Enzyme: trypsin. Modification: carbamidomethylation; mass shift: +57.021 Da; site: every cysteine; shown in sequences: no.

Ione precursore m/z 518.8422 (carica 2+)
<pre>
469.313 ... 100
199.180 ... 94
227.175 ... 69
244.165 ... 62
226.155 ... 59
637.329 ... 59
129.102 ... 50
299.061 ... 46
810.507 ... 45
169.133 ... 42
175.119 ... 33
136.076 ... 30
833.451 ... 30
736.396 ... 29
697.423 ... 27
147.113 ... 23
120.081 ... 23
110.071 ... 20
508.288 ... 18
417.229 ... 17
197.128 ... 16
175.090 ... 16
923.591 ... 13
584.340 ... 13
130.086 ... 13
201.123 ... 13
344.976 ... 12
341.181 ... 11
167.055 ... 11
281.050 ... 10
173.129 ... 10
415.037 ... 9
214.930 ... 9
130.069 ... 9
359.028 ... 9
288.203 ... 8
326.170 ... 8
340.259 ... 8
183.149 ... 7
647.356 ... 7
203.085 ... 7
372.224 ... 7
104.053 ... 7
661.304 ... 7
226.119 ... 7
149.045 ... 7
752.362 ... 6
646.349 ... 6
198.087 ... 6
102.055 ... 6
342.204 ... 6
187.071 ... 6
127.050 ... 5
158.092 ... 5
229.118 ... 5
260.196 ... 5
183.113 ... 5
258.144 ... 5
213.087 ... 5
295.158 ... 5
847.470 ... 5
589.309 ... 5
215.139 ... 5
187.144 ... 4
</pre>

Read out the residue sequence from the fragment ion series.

Precursor m/z = 518.8422, charge = 2+, neutral mass = 1035.670 Da.

From a start of water plus a proton (19.018), the y ions read from the C-terminal end:
y1 147.113: +128.095 = K
y2 244.165: +97.052 = P
y4 469.313: +225.148 = a gap that fits K + P (order open)
y5 584.340: +115.027 = D
y6 697.423: +113.083 = L/I
y7 810.507: +113.084 = L/I
y8 923.591: +113.084 = L/I
Delta (MH+ - last y): 113.09 = L/I

b ions in order from the N-terminus, measured from a proton (1.007):
b2 227.175: +226.168 = maybe L/I + L/I
b3 340.259: +113.084 = L/I

So far the sequence reads LLLLD{225.148}PK, with masses in place of the unread parts. Each L may be isoleucine.

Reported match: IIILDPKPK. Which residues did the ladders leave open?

Gap 225.148 -> PK (225.148)
Whole peptide: calculated 1035.669 Da, measured 1035.670.

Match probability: 99%
Matched peaks: [(469.313, "y4"), (199.180, "a2"), (227.175, "b2"), (244.165, "y2"), (226.155, "y2-H2O"), (129.102, "y1-H2O"), (810.507, "y7"), (697.423, "y6"), (147.113, "y1"), (923.591, "y8"), (584.340, "y5"), (130.086, "y1-NH3"), (341.181, "int DPK"), (326.170, "int LDP"), (340.259, "b3"), (342.204, "int ILD")]
Probably mixed in: MAPVEAYVR [z=2] - y1 175.119, b2 203.085, y4 508.288, y5 637.329, y6 736.396, y7 833.451